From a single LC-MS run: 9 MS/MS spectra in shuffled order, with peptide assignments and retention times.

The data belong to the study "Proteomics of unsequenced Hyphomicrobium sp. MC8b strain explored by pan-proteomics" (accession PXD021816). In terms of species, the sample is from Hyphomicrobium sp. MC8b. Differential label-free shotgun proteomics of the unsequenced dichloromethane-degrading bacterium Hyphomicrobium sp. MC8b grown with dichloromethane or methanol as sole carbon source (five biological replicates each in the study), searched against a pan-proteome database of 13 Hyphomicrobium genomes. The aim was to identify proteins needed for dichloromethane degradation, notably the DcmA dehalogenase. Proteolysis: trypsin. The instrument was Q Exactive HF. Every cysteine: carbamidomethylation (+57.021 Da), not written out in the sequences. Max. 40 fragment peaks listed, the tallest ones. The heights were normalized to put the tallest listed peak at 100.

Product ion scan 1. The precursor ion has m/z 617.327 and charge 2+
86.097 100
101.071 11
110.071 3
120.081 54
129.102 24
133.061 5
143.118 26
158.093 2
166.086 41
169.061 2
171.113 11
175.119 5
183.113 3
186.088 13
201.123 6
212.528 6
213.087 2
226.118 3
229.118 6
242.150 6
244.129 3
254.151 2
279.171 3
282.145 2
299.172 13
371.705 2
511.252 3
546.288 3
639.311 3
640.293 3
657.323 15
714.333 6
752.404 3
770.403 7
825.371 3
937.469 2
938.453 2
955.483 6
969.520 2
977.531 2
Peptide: LDDKGQIQGLF
Confidence: 0.99
Labelled peaks:
* 86.097 = imm. L/I
* 120.081 = imm. F
* 166.086 = y1
* 143.118 = int GL-CO
* 657.323 = b6
* 299.172 = int GQI
* 186.088 = int GQ
* 171.113 = int GL
* 101.071 = imm. Q
* 770.403 = b7
* 229.118 = b2
* 242.150 = int QI
* 955.483 = b9
* 201.123 = a2
* 639.311 = b6-H2O
* 511.252 = b5-H2O
* 640.293 = b6-NH3
* 279.171 = y2
* 244.129 = int DK
* 937.469 = b9-H2O
* 938.453 = b9-NH3
* 158.093 = int GQ-CO
Retention time: 68.1 min

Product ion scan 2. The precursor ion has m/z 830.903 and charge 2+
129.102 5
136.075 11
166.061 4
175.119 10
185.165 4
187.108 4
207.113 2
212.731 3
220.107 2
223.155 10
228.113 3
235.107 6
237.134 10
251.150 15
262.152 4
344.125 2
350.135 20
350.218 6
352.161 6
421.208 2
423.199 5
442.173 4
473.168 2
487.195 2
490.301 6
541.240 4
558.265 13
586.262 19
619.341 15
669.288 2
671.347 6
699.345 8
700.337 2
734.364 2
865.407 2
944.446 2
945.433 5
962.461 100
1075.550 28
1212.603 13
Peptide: YADVHLPMDETLTR
Confidence: 0.99
Labelled peaks:
* 962.461 = y8
* 1075.550 = y9
* 350.135 = b3
* 586.262 = b5
* 619.341 = y5
* 251.150 = int HL
* 558.265 = a5
* 1212.603 = y10
* 136.075 = imm. Y
* 175.119 = y1
* 223.155 = int HL-CO
* 237.134 = int VH
* 699.345 = b6
* 490.301 = y4
* 235.107 = b2
* 350.218 = int VHL
* 352.161 = int DVH
* 671.347 = a6
* 423.199 = int ADVH
* 945.433 = y8-NH3
* 944.446 = y8-H2O
* 207.113 = a2
* 865.407 = y7
* 734.364 = y6
* 344.125 = int PMD
* 473.168 = int PMDE
Retention time: 57.1 min

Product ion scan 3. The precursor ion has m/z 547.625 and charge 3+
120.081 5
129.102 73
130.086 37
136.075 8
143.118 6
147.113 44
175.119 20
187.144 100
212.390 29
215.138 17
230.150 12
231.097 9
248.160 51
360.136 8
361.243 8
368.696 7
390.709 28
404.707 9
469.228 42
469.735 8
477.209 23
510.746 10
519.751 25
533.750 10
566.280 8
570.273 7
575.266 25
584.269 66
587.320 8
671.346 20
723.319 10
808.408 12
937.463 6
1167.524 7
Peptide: TIDRQGHETEIITK
Confidence: 0.99
Labelled peaks:
* 187.144 = a2
* 129.102 = y1-H2O
* 584.269 = b10++
* 248.160 = y2
* 147.113 = y1
* 469.228 = b8++
* 130.086 = y1-NH3
* 519.751 = b9++
* 575.266 = b10-H2O++
* 671.346 = b6
* 215.138 = b2
* 808.408 = b7
* 230.150 = y2-H2O
* 510.746 = b9-H2O++
* 231.097 = int ET
* 404.707 = b7++
* 361.243 = y3
* 1167.524 = b10
* 937.463 = b8
Retention time: 19.5 min

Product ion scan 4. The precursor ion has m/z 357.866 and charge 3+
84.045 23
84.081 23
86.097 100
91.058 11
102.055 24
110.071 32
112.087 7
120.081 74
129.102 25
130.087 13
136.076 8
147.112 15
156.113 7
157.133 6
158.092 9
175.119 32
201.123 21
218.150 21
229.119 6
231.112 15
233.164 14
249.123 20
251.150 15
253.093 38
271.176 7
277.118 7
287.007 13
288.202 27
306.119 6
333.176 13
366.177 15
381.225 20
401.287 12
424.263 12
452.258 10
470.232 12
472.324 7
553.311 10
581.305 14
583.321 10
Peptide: VEFLLHDAK
Confidence: 0.99
Labelled peaks:
* 86.097 = imm. L/I
* 120.081 = imm. F
* 253.093 = int HD
* 110.071 = imm. H
* 129.102 = y1-H2O
* 102.055 = imm. E
* 84.081 = imm. K-NH3
* 84.045 = imm. E-H2O
* 201.123 = a2
* 218.150 = y2
* 249.123 = int EF-CO
* 366.177 = int LHD
* 251.150 = int LH
* 147.112 = y1
* 130.087 = y1-NH3
* 333.176 = y3
* 470.232 = y4
* 583.321 = y5
* 277.118 = int EF
* 229.119 = b2
Retention time: 39.9 min

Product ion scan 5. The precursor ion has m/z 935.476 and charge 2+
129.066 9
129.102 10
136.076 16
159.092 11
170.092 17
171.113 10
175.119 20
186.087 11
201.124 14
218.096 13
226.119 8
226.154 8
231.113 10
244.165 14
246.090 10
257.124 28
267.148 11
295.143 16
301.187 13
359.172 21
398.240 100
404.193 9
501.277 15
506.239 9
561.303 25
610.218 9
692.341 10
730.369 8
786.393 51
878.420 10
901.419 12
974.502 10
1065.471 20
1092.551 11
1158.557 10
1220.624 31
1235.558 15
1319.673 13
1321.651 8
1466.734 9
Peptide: AGQFFVGATLWMYPGPK
Confidence: 0.99
Labelled peaks:
* 398.240 = y4
* 1220.624 = y11
* 257.124 = b3
* 561.303 = y5
* 295.143 = int FF
* 136.076 = imm. Y
* 244.165 = y2
* 1319.673 = y12
* 301.187 = y3
* 1092.551 = y9
* 267.148 = int FF-CO
* 186.087 = int GQ
* 159.092 = imm. W
* 692.341 = y6
* 878.420 = y7
* 129.102 = y1-H2O
* 974.502 = b10-H2O
* 129.066 = b2
* 1466.734 = y13
* 404.193 = b4
* 226.154 = y2-H2O
Retention time: 84.3 min

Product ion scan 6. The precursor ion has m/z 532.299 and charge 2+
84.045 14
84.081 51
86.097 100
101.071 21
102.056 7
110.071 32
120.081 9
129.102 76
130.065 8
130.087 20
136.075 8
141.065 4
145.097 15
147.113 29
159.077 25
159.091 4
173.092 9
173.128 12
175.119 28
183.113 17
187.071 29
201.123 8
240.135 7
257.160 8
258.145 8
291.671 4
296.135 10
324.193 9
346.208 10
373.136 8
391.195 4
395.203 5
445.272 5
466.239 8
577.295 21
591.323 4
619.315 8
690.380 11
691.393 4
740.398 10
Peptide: (pyro)-QVLGTHVAQK
Confidence: 0.99
Labelled peaks:
* 86.097 = imm. L/I
* 129.102 = y1-H2O
* 84.081 = imm. K-NH3
* 110.071 = imm. H
* 147.113 = y1
* 101.071 = imm. Q
* 130.087 = y1-NH3
* 183.113 = a2
* 84.045 = a1
* 346.208 = y3
* 296.135 = int GTH
* 740.398 = y7
* 324.193 = b3
* 258.145 = y2-NH3
* 257.160 = y2-H2O
* 619.315 = b6
* 395.203 = int GTHV
* 445.272 = y4
* 591.323 = a6
* 291.671 = y5++
Probably mixed in: DAADISVTDR/2 at m/z 531.76, with y1 175.119, b2 187.071, b4 373.136, y3 391.195, y5 577.295, y6 690.380
Retention time: 31.6 min

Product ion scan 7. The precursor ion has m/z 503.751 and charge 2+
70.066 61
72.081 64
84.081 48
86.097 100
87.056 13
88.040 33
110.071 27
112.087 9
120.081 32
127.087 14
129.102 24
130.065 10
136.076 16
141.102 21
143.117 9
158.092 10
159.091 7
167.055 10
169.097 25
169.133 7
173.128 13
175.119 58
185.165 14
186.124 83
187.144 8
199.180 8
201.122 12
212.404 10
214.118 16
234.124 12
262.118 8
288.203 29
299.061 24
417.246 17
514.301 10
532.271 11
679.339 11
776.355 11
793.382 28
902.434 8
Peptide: NVNFDELR
Confidence: 0.99
Labelled peaks:
* 86.097 = imm. L/I
* 186.124 = a2
* 72.081 = imm. V
* 175.119 = y1
* 88.040 = imm. D
* 120.081 = imm. F
* 288.203 = y2
* 793.382 = y6
* 417.246 = y3
* 214.118 = b2
* 87.056 = a1
* 234.124 = int NF-CO
* 776.355 = y6-NH3
* 679.339 = y5
* 532.271 = y4
* 158.092 = y1-NH3
* 112.087 = imm. R-NH3
* 262.118 = int NF
Retention time: 46.6 min

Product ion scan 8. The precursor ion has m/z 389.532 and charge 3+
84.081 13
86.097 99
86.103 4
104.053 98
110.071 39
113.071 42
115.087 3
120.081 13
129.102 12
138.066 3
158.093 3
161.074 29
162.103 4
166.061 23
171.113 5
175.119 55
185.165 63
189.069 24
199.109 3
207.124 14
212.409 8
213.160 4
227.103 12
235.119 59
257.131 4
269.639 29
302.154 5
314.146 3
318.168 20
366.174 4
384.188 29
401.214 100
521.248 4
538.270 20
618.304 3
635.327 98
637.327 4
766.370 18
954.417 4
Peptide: VLGMMPHPER
Confidence: 0.99
Labelled peaks:
* 401.214 = b4
* 86.097 = imm. L/I
* 635.327 = y5
* 104.053 = imm. M
* 185.165 = a2
* 235.119 = int PH
* 175.119 = y1
* 110.071 = imm. H
* 161.074 = int GM-CO
* 269.639 = y4++
* 384.188 = y3-NH3
* 189.069 = int GM
* 318.168 = y5++
* 538.270 = y4
* 766.370 = b7
* 207.124 = int PH-CO
* 227.103 = int PE
* 171.113 = int LG
* 302.154 = int LGM
* 954.417 = y8
* 213.160 = b2
* 521.248 = y4-NH3
* 158.093 = y1-NH3
* 618.304 = y5-NH3
* 199.109 = int PE-CO
Retention time: 33.3 min

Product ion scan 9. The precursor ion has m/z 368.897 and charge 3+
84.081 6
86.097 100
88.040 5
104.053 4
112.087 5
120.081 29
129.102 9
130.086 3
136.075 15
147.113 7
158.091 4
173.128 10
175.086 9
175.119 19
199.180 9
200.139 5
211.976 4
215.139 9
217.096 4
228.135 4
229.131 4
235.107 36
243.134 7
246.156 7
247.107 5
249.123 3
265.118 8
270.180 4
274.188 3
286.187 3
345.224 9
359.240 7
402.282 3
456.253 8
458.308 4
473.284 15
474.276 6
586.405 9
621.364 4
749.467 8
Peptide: IIEYLAVRK
Confidence: 0.95
Labelled peaks:
* 86.097 = imm. L/I
* 136.075 = imm. Y
* 199.180 = a2
* 586.405 = y5
* 129.102 = y1-H2O
* 749.467 = y6
* 147.113 = y1
* 84.081 = imm. K-NH3
* 112.087 = imm. R-NH3
* 130.086 = y1-NH3
* 286.187 = y2-NH3
* 402.282 = y3
Retention time: 38.9 min